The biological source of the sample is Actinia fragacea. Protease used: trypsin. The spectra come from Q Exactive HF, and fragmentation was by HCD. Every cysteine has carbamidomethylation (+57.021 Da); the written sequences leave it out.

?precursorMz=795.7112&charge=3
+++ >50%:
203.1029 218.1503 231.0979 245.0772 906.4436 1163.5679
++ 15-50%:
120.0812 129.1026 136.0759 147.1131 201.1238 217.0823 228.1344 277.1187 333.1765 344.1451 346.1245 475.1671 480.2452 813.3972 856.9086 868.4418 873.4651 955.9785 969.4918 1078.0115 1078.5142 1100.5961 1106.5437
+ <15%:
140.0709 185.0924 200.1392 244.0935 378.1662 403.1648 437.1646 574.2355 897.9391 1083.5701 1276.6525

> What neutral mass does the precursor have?
In daltons, 2384.112, from (m/z − 1.00728) × 3.

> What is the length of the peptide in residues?
Number of residues: 22.

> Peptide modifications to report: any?
Modifications to report: none.

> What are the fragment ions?
147.11 -> y1 +K, 218.15 -> y2 +A, 333.18 -> y3 +D, 480.25 -> y4 +F, 868.44 -> y8, 969.49 -> y9 +T, 1106.54 -> y10 +H, 1163.57 -> y11 +G, 1276.65 -> y12 +I, 813.40 -> y15(2+) +SDF, 856.91 -> y16(2+) +S, 906.44 -> y17(2+) +V, 955.98 -> y18(2+) +V, 1078.01 -> y20(2+) +DE, 231.10 -> b2 +TE, 346.12 -> b3 +D, 475.17 -> b4 +E, 574.24 -> b5 +V, 129.10 -> y1-H2O, 200.14 -> y2-H2O, 201.12 -> y2-NH3, 897.94 -> y17-NH3(2+), 203.10 -> a2, 217.08 -> int ED-CO, 245.08 -> int ED, 344.15 -> int DEV, 437.16 -> int SSDF, 120.08 -> immonium F, 1078.51 -> y20(2+) iso1

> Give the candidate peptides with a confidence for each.
TEDEVVSSDFIGHTTSSIFDAK
Estimated probability: 0.99

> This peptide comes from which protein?
Glyceraldehyde-3-phosphate dehydrogenase (LOC116300146, A0A6P8I9T7, Actinia tenebrosa), residues 277 to 298.

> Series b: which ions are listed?
b2, b3, b4 and b5.

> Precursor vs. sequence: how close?
The computed m/z is 795.7079; the error is therefore +4.1 ppm.

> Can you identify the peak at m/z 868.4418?
Identity of m/z 868.4418: y8 - the last 8 residues (TSSIFDAK), charge 1+.